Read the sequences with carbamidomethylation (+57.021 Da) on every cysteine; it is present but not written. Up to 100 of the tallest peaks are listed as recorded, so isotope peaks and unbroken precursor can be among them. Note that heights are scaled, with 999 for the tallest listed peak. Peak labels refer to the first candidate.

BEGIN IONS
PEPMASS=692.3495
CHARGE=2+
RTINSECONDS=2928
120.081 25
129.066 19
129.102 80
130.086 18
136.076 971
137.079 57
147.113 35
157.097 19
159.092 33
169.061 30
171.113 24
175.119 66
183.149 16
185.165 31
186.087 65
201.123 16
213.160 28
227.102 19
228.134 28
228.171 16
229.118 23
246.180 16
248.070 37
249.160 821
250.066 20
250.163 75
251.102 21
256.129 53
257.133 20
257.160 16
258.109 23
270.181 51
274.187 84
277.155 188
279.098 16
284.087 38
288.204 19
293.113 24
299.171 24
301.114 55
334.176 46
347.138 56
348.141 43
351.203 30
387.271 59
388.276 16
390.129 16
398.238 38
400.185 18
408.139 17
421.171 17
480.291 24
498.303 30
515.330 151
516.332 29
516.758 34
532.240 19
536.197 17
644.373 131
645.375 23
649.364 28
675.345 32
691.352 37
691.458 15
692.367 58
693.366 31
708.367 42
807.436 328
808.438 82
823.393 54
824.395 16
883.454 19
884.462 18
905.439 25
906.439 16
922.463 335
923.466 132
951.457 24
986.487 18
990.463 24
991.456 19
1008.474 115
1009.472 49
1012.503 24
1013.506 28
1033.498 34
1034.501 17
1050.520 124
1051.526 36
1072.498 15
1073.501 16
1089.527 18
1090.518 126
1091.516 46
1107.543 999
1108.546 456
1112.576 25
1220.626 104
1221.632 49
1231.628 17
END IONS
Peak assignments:
| m/z | ion |
|---|---|
| 274.187 | y2 |
| 387.271 | y3 |
| 515.330 | y4 |
| 644.373 | y5 |
| 807.436 | y6 |
| 922.463 | y7 |
| 1050.520 | y8 |
| 1107.543 | y9 |
| 1220.626 | y10 |
| 277.155 | b2 |
| 334.176 | b3 |
| 257.160 | y2-NH3 |
| 498.303 | y4-NH3 |
| 905.439 | y7-NH3 |
| 1033.498 | y8-NH3 |
| 516.758 | y8-H2O^2 |
| 1089.527 | y9-H2O |
| 1090.518 | y9-NH3 |
| 249.160 | a2 |
| 171.113 | internal LG |
| 186.087 | internal GQ |
| 251.102 | internal DY-CO |
| 258.109 | internal EQ |
| 279.098 | internal DY |
| 293.113 | internal YE |
| 299.171 | internal LGQ |
| 301.114 | internal GQD |
| 390.129 | internal DYE-H2O |
| 408.139 | internal DYE |
| 421.171 | internal YEQ |
| 536.197 | internal QDYE |
| 136.076 | Y immonium |
| 137.079 | Y immonium iso1 |
| 250.163 | a2 iso1 |
| 388.276 | y3 iso1 |
| 516.332 | y4 iso1 |
| 645.375 | y5 iso1 |
| 808.438 | y6 iso1 |
| 906.439 | y7-NH3 iso1 |
| 923.466 | y7 iso1 |
| 1034.501 | y8-NH3 iso1 |
| 1051.526 | y8 iso1 |
| 1091.516 | y9-NH3 iso1 |
| 1108.546 | y9 iso1 |
| 1221.632 | y10 iso1 |
Sequences that fit:
1. YLGQDYEQLRV (confident)
Monoisotopic mass: 1382.6830 Da
Precursor mass error: +1.0 ppm
Matched intensity: 78%
Source protein: Calpain-1 catalytic subunit (CAPN1, P07384)
Location: 37-47
Protein's organism: Homo sapiens

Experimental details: Taxonomy: Homo sapiens. Experimental condition: clinical group: histologically normal; time: adult; material: monocytes; extract: basic reversed-phase peptide fractionation; method: basic reversed-phase fractionation, LTQ Orbitrap Elite; fraction: 07. Fragmentation mode: HCD.